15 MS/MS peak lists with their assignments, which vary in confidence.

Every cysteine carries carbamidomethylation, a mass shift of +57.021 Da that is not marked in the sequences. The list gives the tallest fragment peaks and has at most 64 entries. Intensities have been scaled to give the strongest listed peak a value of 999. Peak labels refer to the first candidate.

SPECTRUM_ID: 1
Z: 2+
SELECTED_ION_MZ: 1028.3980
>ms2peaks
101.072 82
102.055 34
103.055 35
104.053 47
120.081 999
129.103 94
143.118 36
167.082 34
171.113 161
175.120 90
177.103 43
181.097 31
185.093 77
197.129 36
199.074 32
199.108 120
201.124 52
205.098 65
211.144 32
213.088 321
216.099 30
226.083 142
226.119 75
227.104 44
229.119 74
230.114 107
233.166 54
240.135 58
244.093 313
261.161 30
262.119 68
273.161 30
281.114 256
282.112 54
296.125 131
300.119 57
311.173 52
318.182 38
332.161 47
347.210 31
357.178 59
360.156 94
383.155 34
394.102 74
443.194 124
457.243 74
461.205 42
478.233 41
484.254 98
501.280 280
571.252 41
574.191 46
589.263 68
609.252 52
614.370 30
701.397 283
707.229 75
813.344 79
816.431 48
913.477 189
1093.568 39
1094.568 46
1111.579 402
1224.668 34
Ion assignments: -
ID: no peptide assigned

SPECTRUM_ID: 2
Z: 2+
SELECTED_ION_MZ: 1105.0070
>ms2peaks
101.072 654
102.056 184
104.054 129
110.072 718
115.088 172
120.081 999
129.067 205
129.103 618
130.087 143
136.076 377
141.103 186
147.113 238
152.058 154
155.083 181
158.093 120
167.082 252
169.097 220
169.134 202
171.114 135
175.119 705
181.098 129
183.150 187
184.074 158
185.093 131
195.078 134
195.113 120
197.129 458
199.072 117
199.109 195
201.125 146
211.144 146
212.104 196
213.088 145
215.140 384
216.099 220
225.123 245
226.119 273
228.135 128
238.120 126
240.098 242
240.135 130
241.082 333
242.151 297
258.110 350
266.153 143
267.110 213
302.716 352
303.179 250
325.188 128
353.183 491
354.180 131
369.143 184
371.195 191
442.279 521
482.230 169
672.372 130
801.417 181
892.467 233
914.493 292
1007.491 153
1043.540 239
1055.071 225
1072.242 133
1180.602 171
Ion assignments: -
ID: unidentified

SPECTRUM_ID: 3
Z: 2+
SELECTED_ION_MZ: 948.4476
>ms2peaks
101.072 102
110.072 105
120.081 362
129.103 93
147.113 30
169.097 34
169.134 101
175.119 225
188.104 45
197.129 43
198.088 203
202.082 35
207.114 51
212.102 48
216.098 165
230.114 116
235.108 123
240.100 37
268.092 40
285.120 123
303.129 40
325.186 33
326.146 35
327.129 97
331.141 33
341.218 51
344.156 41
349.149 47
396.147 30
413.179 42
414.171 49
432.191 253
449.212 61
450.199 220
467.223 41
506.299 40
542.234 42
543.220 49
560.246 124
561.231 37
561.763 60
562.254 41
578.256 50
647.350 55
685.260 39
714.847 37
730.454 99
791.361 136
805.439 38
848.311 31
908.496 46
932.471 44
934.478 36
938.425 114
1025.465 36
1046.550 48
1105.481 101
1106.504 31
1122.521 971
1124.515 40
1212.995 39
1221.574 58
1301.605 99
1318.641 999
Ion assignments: -
ID: unidentified

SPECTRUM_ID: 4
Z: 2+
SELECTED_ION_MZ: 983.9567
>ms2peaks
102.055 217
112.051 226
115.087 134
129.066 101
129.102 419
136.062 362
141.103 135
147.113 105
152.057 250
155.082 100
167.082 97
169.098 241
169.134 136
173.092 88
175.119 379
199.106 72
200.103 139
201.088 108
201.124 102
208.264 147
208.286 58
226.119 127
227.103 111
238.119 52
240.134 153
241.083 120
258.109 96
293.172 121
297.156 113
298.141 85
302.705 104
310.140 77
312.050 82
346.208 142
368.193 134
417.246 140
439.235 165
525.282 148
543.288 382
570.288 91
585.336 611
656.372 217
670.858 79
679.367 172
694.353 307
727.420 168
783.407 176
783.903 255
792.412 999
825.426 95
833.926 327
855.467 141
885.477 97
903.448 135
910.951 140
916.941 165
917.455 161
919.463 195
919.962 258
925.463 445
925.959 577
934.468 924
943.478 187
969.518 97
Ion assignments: -
ID: no confident match

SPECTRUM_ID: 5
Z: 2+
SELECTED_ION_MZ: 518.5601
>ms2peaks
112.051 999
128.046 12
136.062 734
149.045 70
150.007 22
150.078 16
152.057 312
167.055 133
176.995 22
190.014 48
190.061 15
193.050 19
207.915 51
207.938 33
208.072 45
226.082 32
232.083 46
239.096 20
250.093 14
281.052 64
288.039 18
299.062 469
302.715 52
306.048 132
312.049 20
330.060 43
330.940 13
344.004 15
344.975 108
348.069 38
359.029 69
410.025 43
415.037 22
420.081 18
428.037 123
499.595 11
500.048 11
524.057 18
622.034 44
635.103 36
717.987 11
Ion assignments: -
ID: unknown

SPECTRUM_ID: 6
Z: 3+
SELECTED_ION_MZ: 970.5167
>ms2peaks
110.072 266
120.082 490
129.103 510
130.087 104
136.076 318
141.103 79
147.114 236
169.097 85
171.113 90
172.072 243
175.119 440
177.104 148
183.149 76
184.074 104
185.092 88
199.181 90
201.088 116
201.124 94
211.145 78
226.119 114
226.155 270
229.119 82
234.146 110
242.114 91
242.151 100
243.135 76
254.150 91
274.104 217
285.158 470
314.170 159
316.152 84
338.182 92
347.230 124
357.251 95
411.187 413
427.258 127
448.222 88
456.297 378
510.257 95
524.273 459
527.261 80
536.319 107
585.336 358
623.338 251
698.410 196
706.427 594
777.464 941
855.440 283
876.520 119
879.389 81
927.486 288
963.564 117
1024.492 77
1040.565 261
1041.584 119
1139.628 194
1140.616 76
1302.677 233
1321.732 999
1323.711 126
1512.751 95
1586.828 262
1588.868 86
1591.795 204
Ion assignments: -
ID: none found

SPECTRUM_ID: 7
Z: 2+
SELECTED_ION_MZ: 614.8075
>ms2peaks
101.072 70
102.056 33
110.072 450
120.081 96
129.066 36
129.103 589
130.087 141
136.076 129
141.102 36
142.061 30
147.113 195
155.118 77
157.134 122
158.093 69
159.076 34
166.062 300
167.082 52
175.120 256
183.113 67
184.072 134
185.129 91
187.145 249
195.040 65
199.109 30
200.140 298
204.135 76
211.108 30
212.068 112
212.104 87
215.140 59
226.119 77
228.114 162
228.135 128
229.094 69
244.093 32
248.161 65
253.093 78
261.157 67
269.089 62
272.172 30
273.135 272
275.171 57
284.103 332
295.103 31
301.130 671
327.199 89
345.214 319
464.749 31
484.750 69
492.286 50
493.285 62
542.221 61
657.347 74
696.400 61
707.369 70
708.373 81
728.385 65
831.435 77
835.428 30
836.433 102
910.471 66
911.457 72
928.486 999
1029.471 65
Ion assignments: -
ID: unknown

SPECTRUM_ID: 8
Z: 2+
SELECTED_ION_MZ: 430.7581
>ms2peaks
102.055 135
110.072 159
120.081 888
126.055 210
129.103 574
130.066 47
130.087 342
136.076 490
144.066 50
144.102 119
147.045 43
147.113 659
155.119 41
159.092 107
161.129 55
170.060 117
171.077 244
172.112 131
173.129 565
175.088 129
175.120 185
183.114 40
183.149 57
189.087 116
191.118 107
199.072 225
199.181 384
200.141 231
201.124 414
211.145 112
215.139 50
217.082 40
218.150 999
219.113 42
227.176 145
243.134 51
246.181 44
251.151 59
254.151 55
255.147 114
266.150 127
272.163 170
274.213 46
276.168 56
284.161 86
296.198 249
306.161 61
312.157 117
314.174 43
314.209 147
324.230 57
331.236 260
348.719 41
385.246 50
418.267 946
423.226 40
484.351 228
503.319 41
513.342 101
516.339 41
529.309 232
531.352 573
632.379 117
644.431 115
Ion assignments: y1 +K (147.113) | y2 +A (218.150) | y3 +I (331.236) | y4 +S (418.267) | y5 +L (531.352) | y6 +L (644.431) | b2 +ES (217.082) | y1-H2O (129.103) | y1-NH3 (130.087) | y2-H2O (200.141) | y2-NH3 (201.124) | y3-NH3 (314.209) | y5-H2O (513.342) | b2-H2O (199.072) | b3-H2O (312.157) | a1 (102.055) | a2 (189.087) | internal-LL-CO (199.181) | internal-LL (227.176) | internal-SIA-H2O (254.151) | internal-SIA (272.163) | internal-LSIA (385.246)
ID: ESLLSIAK (fairly confident)
Calculated mass: 859.5015 Da | Matched intensity: 54%

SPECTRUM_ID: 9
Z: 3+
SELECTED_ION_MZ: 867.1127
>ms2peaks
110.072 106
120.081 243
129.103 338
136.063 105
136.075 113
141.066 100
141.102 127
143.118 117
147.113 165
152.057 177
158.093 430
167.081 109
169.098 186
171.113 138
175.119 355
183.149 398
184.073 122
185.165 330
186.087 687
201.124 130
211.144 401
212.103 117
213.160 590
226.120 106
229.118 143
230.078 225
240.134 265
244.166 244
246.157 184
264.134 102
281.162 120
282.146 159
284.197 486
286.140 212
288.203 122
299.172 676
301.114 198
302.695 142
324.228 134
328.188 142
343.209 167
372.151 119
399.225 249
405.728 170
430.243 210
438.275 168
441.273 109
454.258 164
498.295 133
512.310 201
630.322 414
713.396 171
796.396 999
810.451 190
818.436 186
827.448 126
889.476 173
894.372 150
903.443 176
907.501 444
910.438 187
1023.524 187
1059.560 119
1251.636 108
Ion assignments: -
ID: not identified

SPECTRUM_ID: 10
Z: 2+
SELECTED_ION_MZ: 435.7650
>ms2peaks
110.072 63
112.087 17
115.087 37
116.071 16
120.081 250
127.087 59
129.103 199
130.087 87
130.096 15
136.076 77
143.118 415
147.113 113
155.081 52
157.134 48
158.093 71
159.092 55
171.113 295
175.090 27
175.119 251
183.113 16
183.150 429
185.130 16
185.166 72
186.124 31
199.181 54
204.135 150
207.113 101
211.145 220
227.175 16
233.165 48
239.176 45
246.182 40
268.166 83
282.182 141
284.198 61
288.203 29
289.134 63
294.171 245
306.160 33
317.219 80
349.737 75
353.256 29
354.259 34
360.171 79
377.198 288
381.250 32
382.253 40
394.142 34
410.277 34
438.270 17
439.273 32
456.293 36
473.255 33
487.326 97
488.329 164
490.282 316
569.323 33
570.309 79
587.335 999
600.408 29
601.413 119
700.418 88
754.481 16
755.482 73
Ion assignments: -
ID: unknown

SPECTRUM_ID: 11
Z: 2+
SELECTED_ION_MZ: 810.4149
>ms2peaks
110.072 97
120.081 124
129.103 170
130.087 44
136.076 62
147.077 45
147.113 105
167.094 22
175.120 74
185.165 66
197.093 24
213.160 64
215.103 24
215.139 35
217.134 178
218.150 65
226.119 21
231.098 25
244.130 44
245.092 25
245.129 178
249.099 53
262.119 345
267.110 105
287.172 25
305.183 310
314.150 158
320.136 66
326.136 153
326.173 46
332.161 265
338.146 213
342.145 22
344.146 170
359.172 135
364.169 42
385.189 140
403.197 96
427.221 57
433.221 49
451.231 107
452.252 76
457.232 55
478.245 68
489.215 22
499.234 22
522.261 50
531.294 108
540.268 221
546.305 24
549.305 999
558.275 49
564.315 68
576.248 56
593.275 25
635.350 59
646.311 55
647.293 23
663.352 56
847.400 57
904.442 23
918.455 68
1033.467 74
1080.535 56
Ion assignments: -
ID: unassigned

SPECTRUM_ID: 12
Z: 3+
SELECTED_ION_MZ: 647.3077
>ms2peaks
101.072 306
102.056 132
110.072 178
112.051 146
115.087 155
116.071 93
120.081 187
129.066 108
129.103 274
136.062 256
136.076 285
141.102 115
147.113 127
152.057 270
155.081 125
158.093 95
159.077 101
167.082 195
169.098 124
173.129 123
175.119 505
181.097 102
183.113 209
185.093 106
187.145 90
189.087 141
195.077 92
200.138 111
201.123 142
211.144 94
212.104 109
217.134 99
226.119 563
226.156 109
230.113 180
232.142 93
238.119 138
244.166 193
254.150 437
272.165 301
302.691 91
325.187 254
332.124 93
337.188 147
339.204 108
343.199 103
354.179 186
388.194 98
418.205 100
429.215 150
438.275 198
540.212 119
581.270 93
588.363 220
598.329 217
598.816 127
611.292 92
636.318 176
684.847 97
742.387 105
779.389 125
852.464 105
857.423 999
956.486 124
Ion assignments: -
ID: not identified

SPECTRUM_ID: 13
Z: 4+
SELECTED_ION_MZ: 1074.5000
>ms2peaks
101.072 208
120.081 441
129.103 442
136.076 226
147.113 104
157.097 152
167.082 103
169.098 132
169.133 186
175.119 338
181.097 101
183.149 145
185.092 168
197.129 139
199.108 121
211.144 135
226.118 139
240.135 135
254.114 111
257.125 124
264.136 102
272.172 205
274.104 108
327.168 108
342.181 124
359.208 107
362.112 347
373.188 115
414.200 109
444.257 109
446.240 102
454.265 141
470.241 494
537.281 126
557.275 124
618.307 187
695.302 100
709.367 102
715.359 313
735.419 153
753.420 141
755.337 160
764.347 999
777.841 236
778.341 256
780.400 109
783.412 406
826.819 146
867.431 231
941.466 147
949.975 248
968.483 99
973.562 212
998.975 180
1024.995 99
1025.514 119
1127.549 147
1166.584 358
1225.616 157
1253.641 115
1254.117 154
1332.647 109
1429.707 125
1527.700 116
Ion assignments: -
ID: unidentified

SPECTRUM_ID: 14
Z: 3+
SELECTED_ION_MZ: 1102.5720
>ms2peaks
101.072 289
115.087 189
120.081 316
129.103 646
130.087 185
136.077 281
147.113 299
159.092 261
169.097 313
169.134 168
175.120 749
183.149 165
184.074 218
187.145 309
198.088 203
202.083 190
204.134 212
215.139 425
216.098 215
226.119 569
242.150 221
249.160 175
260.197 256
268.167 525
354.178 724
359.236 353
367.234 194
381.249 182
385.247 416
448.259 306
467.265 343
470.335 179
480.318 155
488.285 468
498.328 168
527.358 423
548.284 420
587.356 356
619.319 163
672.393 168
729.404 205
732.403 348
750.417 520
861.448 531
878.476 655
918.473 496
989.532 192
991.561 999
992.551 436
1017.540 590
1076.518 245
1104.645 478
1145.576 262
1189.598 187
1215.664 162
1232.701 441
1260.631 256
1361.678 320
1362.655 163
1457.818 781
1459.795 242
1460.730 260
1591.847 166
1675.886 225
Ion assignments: -
ID: no peptide assigned

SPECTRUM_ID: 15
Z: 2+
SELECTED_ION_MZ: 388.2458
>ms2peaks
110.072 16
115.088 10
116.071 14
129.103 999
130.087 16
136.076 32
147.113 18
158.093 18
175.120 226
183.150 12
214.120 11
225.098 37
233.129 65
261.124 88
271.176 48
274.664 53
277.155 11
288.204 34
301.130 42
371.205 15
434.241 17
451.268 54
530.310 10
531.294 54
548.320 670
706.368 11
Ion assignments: -
ID: no reliable match

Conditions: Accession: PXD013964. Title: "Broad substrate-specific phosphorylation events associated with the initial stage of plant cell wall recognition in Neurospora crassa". Sample source (organism): Neurospora crassa. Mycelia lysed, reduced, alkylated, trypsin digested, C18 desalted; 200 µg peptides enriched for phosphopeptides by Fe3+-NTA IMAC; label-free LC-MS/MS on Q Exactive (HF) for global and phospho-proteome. enzyme=trypsin.